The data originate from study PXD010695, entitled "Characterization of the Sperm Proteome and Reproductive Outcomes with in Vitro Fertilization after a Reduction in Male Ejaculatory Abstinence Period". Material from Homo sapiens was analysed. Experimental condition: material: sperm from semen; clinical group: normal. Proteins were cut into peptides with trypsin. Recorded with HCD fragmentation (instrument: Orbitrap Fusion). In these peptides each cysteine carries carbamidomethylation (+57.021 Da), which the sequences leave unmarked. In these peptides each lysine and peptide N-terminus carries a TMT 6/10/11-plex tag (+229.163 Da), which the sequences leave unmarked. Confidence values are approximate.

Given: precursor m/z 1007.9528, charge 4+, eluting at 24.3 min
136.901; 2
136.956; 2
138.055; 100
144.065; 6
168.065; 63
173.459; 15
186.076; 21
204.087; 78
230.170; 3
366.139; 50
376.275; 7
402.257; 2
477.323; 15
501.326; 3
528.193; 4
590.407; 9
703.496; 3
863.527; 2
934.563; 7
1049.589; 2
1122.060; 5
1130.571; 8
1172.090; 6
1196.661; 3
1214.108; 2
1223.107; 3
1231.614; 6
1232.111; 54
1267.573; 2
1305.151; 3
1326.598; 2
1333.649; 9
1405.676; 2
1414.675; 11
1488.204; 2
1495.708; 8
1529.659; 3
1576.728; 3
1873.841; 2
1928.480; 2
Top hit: TAVN[Glycan:HexNAc4Hex5Fuc1]CSSDFDACLITK
Assignment confidence: good, 90%
Also possible: none in contention
Molecular formula: C158[13C]8H272N26[15N]2O81S2; Matched intensity: 90%; Cleavages seen: 10 of 15; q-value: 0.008; Source protein: CD59 glycoprotein (CD59, P13987); Protein's organism: Homo sapiens; Neutral mass: 4027.782 Da
Matched peaks:
136.901; 2 (unassigned)
136.956; 2 (unassigned)
138.055; 100 (ox HexNAc fragment)
144.065; 6 (ox HexNAc fragment)
168.065; 63 (ox HexNAc-2H2O)
173.459; 15 (unassigned)
186.076; 21 (ox HexNAc-H2O)
204.087; 78 (ox HexNAc)
230.170; 3 (intact tag)
366.139; 50 (ox HexHexNAc)
376.275; 7 (y1)
402.257; 2 (b2)
477.323; 15 (y2)
501.326; 3 (b3)
528.193; 4 (ox Hex2HexNAc)
590.407; 9 (y3)
703.496; 3 (y4)
863.527; 2 (y5)
934.563; 7 (y6)
1049.589; 2 (y7)
1122.060; 5 (unassigned)
1130.571; 8 (Y0^2)
1172.090; 6 (unassigned)
1196.661; 3 (y8)
1214.108; 2 (unassigned)
1223.107; 3 (unassigned)
1231.614; 6 (unassigned)
1232.111; 54 (Y1^2)
1267.573; 2 (unassigned)
1305.151; 3 (Y1+Fuc^2)
1326.598; 2 (b10)
1333.649; 9 (Y2^2)
1405.676; 2 (unassigned)
1414.675; 11 (Y3^2)
1488.204; 2 (unassigned)
1495.708; 8 (Y4^2)
1529.659; 3 (unassigned)
1576.728; 3 (Y5^2)
1873.841; 2 (unassigned)
1928.480; 2 (unassigned)